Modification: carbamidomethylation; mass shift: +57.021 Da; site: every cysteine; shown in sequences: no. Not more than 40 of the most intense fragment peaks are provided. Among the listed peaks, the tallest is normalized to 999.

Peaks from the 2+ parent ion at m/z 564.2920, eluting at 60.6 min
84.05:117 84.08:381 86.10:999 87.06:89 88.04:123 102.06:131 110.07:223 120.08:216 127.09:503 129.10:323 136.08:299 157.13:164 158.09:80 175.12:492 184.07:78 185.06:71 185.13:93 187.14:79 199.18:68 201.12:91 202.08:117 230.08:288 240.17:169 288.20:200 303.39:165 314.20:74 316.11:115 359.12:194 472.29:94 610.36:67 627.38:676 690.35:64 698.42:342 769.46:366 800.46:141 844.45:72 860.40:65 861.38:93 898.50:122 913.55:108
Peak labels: 175.12: y_1; 288.20: y_2; 627.38: y_5; 314.20: y_5²⁺; 698.42: y_6; 769.46: y_7; 898.50: y_8; 230.08: b_2; 359.12: b_3; 158.09: y_1-NH3; 610.36: y_5-NH3; 87.06: a_1; 202.08: a_2; 316.11: int. DEA; 84.05: imm(E-H2O); 86.10: imm(L/I); 88.04: imm(D); 102.06: imm(E)
Best match: NDEAAPLELR 99%
Modified residues: none | Error: +6.7 ppm | Matched intensity: 56% | Bonds covered: 6 of 9

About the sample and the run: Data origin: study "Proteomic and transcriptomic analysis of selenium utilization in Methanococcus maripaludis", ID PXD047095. Biological source: Methanococcus maripaludis. Digestion enzyme: trypsin. Mass spectrometer: Q Exactive. Fragmentation method: HCD.